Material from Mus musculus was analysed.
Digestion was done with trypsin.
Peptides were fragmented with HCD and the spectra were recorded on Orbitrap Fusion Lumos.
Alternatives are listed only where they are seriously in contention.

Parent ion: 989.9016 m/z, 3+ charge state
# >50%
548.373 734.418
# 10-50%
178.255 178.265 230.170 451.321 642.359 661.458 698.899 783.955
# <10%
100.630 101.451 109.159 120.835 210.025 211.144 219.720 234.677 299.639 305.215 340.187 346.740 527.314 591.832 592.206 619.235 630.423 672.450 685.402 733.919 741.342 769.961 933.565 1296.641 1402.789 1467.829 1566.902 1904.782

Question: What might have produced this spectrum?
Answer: (+304.21)-GSGK(+304.21)DETIAVPLEENSALPK(+304.21)
Reliability: 99%
Alternatives: none close

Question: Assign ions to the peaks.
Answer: 451.32 = y1 | 548.37 = y2 | 661.46 = y3 | 933.57 = y6 | 527.31 = b5^2+ | 591.83 = b6^2+ | 642.36 = b7^2+ | 698.90 = b8^2+ | 1467.83 = b9 | 734.42 = b9^2+ | 1566.90 = b10 | 783.96 = b10^2+ | 211.14 = PL internal | 340.19 = PLE internal | 305.22 = tag ion

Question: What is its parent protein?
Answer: Kinesin-like protein KIF13A (Kif13a, Q9EQW7), residues 1610 to 1629.

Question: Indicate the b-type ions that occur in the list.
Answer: b5, b6, b7, b8, b9 and b10.

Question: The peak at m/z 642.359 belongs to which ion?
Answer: That peak, m/z 642.359, is b7^2+: the first 7 residues (GSGKDET), charge 2+.

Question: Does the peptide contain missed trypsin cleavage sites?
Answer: Cleavage was missed after K4, for a total of 1.